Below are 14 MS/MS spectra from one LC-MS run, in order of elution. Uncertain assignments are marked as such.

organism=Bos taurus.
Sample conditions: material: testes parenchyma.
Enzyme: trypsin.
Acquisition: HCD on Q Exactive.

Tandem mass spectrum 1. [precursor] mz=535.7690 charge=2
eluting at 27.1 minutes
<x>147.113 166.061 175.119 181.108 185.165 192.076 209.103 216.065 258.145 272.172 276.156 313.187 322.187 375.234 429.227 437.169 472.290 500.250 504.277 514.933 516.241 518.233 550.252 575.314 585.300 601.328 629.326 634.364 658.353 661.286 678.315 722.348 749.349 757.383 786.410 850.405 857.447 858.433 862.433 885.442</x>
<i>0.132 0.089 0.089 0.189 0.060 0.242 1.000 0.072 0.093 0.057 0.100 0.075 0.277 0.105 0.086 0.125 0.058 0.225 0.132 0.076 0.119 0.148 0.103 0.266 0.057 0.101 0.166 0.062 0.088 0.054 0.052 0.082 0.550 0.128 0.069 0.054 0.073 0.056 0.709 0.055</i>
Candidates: not identified

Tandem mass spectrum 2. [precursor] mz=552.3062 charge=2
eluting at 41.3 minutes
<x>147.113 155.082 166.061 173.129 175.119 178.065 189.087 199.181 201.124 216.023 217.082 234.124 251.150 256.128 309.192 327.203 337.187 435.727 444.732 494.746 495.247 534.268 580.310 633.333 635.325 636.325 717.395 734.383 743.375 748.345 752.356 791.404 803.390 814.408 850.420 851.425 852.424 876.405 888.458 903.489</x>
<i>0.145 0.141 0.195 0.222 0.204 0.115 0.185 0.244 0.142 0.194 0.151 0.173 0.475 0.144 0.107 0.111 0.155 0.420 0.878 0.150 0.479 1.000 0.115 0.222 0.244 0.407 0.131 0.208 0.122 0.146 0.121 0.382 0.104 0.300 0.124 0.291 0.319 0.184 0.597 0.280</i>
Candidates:
1. TVSVAVVDGTR 25%
Explained peaks: a_2 (173.129), y_1 (175.119), b_2 (201.124), y_7 (717.395), y_9 (903.489)

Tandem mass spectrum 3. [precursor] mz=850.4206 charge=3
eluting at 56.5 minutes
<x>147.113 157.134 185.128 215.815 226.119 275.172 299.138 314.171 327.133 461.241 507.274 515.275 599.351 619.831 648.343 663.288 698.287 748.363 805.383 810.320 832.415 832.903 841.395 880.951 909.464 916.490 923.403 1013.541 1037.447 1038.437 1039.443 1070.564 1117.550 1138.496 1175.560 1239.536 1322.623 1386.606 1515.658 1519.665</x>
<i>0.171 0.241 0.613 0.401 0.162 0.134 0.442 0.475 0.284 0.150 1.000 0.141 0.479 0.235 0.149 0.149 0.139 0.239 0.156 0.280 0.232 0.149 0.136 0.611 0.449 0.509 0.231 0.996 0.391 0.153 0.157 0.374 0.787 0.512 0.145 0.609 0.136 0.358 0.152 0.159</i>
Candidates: no peptide assigned

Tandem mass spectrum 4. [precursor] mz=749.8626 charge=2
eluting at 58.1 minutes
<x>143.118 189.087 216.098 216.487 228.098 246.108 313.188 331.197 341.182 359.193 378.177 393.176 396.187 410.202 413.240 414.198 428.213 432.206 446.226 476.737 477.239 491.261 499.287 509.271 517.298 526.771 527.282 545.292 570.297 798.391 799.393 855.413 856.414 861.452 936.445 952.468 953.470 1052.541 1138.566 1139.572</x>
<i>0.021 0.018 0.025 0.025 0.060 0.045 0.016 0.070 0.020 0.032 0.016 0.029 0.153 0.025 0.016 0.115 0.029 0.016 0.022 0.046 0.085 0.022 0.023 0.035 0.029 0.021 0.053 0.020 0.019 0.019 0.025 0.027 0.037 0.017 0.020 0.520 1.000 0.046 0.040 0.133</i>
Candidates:
1. SQFTSSPIDQFNK 30%
Explained peaks: b_2 (216.098), y_7 (861.452)

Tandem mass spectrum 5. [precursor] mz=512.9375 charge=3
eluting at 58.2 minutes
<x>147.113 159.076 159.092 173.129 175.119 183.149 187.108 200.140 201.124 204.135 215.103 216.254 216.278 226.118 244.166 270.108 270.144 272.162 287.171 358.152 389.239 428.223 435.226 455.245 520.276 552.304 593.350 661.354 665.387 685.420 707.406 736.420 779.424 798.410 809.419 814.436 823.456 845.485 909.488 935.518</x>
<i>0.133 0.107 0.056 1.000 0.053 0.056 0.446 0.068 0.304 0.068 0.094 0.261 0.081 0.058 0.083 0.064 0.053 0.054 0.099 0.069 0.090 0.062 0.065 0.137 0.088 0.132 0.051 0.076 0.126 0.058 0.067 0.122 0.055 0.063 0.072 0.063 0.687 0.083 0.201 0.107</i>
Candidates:
1. DVASEVDLTAYKPK as its M+1 isotope 70%
Explained peaks: y_1 (147.113), a_2 (187.108), b_2 (215.103), y_2 (244.166), y_12(2+) (661.354), y_6 (707.406), y_8 (935.518)

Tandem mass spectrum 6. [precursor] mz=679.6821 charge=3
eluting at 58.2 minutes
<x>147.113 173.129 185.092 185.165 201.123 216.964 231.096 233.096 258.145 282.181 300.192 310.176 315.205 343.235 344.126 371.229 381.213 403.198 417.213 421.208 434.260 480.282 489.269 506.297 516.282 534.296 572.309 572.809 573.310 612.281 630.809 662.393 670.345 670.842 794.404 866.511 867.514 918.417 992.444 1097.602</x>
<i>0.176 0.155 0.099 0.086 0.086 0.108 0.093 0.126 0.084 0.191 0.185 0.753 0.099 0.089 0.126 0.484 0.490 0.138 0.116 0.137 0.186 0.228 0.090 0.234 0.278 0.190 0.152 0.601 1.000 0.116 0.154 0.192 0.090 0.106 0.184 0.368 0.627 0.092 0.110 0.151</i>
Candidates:
1. ELHHLQEQNLSNAFLDK as its M+1 isotope 55%
Explained peaks: y_1 (147.113), y_11-H2O(2+) (630.809), y_7 (794.404)

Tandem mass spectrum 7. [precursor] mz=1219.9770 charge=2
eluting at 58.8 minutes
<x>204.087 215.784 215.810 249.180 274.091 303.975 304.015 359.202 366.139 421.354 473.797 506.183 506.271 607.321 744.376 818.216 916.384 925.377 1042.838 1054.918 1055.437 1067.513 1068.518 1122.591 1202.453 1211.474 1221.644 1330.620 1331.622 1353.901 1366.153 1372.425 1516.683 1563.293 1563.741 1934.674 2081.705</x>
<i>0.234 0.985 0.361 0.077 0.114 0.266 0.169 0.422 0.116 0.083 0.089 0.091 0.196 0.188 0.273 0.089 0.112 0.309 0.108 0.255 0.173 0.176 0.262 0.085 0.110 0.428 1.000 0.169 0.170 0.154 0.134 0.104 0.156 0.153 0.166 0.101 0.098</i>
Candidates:
1. SEDGSDC[Carbamidomethyl]GDADFDWHHTFPSR as its M+1 isotope 90%
Chemical formula: C102H136N30O39S; Calculated monoisotopic mass: 2436.9302 Da; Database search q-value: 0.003
Explained peaks: y_3 (359.202), y_4 (506.271), y_5 (607.321), y_6 (744.376), y_8 (1067.513), y_8 isotope (1068.518)

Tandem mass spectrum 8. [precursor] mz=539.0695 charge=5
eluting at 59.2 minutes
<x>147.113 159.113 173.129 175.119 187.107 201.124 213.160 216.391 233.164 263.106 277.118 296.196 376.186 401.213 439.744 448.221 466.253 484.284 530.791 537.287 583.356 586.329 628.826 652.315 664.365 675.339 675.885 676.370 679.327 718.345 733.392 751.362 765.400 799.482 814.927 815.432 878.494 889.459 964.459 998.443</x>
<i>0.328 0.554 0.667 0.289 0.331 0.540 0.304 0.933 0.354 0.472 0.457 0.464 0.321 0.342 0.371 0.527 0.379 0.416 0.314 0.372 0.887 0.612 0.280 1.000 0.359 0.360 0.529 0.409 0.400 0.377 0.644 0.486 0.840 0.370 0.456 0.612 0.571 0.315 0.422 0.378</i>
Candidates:
1. IFRDGEESGAYDGPRTADGIVSHLK as its M+1 isotope 90%
Chemical formula: C116H180N34O40; Calculated monoisotopic mass: 2689.3096 Da; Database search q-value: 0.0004
Explained peaks: y_1 (147.113), a_2 (233.164), y_4 (484.284), y_5 (583.356), y_13(2+) (675.885), b_6 (718.345), y_14(2+) (733.392), y_15(2+) (814.927), y_15(2+) isotope (815.432)

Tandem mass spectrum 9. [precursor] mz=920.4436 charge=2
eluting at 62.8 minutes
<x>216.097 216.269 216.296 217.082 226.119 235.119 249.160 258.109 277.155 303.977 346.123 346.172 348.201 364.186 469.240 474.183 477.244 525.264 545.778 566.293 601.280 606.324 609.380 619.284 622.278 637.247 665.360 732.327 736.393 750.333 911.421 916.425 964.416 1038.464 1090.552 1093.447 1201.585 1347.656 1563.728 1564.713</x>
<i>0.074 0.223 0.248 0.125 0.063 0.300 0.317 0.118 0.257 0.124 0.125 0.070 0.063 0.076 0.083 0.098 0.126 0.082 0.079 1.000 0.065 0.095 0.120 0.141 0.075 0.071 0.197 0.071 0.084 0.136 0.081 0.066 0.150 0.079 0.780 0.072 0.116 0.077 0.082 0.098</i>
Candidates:
1. LYSEEQPQEAVPHLEA 99%
Chemical formula: C81H122N20O29; Calculated monoisotopic mass: 1838.8687 Da; Precursor error: +2.2 ppm; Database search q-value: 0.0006; Termini: one end was not made by the enzyme
Explained peaks: SE internal (217.082), QP internal (226.119), PH internal (235.119), a_2 (249.160), EQ internal (258.109), b_2 (277.155), SEE internal (346.123), b_3-H2O (346.172), PHL internal (348.201), b_3 (364.186), y_4 (469.240), SEEQ internal (474.183), PHLE internal (477.244), PQEAV internal (525.264), y_10(2+) (545.778), y_5 (566.293), b_5 (622.278), y_6 (665.360), b_6-H2O (732.327), y_7 (736.393), b_6 (750.333), y_10 (1090.552), y_11-NH3 (1201.585), y_12 (1347.656), y_14 (1563.728)

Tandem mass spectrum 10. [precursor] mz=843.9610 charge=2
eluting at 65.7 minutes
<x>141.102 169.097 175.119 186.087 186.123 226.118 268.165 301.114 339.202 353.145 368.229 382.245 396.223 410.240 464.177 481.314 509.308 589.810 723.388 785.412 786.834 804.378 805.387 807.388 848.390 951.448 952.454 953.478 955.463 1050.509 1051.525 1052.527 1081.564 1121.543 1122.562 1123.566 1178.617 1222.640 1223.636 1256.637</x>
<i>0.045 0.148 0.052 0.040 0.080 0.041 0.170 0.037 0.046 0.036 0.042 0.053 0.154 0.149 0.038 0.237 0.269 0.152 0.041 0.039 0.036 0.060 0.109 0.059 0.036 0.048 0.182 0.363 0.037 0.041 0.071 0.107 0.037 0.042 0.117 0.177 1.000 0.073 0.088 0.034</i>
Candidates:
1. AGLPAVPGAPAGGGPGELAK 90%
Chemical formula: C75H123N21O23; Calculated monoisotopic mass: 1685.9101 Da; Precursor error: -1.6 ppm; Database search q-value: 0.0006; Termini: one end was not made by the enzyme
Explained peaks: AGG internal (186.087), PGA internal (226.118), GLP internal (268.165), b_4 (339.202), a_5 (382.245), b_5 (410.240), a_6 (481.314), b_6 (509.308), y_14(2+) (589.810), y_17(2+) (723.388), y_9 (785.412), y_13 (1081.564), y_14 (1178.617)

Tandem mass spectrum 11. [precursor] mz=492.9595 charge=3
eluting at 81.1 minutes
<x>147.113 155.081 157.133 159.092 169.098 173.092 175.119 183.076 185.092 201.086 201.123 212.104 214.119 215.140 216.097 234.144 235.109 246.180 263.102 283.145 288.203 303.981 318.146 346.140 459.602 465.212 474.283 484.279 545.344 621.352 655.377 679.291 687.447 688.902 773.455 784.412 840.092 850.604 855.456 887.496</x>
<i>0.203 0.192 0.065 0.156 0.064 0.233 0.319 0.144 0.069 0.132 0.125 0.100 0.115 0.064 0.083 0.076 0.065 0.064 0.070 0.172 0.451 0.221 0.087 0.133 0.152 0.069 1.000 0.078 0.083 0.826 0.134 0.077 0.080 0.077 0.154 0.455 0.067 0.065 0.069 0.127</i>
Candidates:
1. VPNIDLHAVGLLSK as its M+1 isotope 55%
Explained peaks: y_1 (147.113), y_2 (234.144), y_13(3+) (459.602), y_7 (687.447), y_13(2+) (688.902)

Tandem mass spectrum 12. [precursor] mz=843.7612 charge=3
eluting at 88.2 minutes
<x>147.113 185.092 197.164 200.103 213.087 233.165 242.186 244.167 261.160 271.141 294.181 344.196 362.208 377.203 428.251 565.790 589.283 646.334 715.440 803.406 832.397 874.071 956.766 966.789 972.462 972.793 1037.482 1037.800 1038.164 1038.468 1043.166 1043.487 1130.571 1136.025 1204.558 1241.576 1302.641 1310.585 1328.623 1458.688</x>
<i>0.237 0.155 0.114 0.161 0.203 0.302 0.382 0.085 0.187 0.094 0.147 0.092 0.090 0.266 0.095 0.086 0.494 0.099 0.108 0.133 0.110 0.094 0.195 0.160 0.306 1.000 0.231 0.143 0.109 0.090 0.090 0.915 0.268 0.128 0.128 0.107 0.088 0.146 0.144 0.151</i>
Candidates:
1. GAAAPSFSPAAGQLATPESFIEPSPK as its M+1 isotope 90%
Chemical formula: C114H174N28O37; Calculated monoisotopic mass: 2527.2595 Da; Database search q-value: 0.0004
Explained peaks: y_1 (147.113), b_3 (200.103), y_2 (244.167), b_4 (271.141), y_4 (428.251), y_10(2+) (565.790), y_10 (1130.571)

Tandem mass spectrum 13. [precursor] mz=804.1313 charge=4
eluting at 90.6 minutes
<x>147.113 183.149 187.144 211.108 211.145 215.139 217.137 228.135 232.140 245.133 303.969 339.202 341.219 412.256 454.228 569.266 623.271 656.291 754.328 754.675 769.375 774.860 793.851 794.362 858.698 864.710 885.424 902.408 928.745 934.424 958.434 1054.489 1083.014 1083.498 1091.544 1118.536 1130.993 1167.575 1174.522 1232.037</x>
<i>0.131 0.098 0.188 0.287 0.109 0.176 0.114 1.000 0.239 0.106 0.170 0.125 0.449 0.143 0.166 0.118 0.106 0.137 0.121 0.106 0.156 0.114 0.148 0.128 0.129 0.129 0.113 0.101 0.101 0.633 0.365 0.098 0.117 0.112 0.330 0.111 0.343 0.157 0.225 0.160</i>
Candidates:
1. VQLAPLQDSPPVHEDDRAFEVMDEFDGR as its M+1 isotope 90%
Chemical formula: C139H210N38O48S; Calculated monoisotopic mass: 3211.4880 Da; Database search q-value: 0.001
Explained peaks: PL-CO internal (183.149), b_2-NH3 (211.108), PL internal (211.145), b_2 (228.135), y_2 (232.140), PLQ internal (339.202), b_3 (341.219), b_4 (412.256), PLQD internal (454.228), y_5 (623.271), y_19(3+) (754.328), y_13(2+) (793.851), y_24(3+) (934.424), y_19(2+) (1130.993), y_20(2+) (1174.522), y_21(2+) (1232.037)

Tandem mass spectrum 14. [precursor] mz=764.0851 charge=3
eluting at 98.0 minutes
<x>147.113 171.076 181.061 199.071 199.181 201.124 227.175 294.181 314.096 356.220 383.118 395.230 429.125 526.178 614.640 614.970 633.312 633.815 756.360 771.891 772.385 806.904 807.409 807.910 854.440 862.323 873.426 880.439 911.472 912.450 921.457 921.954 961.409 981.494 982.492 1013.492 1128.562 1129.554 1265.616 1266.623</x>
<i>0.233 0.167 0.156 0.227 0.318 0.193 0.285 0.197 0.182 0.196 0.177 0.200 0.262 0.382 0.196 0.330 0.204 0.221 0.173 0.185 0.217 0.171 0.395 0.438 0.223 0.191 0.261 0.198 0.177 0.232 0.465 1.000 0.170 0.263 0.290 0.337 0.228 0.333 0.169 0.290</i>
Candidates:
1. LLELLTTEILHPDSEAPNGVK as its M+1 isotope 60%
Explained peaks: y_1 (147.113), a_2 (199.181), b_2 (227.175), b_3 (356.220), y_16(2+) (854.440), y_10 (1013.492)